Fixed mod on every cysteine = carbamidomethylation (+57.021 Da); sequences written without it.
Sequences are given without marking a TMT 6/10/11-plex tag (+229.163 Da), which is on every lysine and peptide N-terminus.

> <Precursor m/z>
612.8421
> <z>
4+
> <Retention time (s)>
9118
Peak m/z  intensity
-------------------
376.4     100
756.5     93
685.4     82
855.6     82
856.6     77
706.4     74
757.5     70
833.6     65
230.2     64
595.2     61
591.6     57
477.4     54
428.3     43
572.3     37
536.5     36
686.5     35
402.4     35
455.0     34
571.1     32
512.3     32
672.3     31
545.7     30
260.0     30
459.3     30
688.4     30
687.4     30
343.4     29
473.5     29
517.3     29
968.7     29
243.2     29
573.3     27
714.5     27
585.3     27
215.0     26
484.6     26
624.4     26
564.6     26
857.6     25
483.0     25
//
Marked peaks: 376.4 y1 +K, 477.4 y2 +T, 591.6 y3 +N, 706.4 y4 +D, 572.3 b3 +NLD, 685.4 b4 +L, 343.4 b4++, 756.5 b5 +A, 855.6 b6 +V, 968.7 b7 +L, 688.4 y4-H2O, 686.5 b4 iso1
Putative peptide: NLDLAVLELMQSSVDNTK
Confidence: very strong
Modifications: only the fixed ones
Formula: C100[13C]8H184N24[15N]2O35S
Explained intensity: 41%
Source protein: DNA-dependent protein kinase catalytic subunit (PRKDC, P78527)
Location: 1574-1591

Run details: Organism(s): Homo sapiens. Enzyme: trypsin. Instrument = Orbitrap Fusion; fragmentation = HCD. MS2 resolution: low (0.5 m/z tolerance).